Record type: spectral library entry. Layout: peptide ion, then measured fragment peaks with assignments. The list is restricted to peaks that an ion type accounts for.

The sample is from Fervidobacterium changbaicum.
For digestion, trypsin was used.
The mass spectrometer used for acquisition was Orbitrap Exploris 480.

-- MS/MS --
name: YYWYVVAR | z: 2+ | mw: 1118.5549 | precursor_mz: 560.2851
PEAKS
{136.08, 999} imm(Y)
{159.09, 218} imm(W)
{299.14, 354} a2
{444.29, 142} y4
{607.35, 342} y5
{793.43, 448} y6
{956.49, 146} y7
Reliability: high

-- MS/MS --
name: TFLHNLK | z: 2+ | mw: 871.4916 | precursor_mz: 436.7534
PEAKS
{120.08, 870} imm(F)
{129.10, 547} y1-H2O
{130.09, 190} y1-NH3
{147.11, 299} y1
{221.13, 999} a2
{249.12, 139} b2
{260.20, 76} y2
{312.70, 59} y5++
{357.21, 41} y3-NH3
{365.19, 180} int. LHN
{374.24, 204} y3
{386.23, 67} y6++
{511.30, 279} y4
{624.38, 322} y5
Reliability: high

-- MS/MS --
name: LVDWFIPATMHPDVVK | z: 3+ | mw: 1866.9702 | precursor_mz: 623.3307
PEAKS
{120.08, 442} imm(F)
{129.10, 201} y1-H2O
{130.09, 83} y1-NH3
{147.11, 171} y1
{159.09, 389} imm(W)
{185.16, 999} a2
{213.16, 351} b2
{229.16, 92} y2-NH3
{270.15, 69} int. PAT
{328.19, 139} b3
{383.23, 90} int. IPAT
{449.18, 270} int. DWF
{538.24, 178} int. PATMH
{547.79, 320} y10++
{557.33, 238} y5
{694.39, 84} y6
{825.44, 54} y7
{926.48, 105} y8
{997.52, 80} y9
{1076.56, 67} y10-H2O
{1094.56, 854} y10
{1207.67, 79} y11
Reliability: high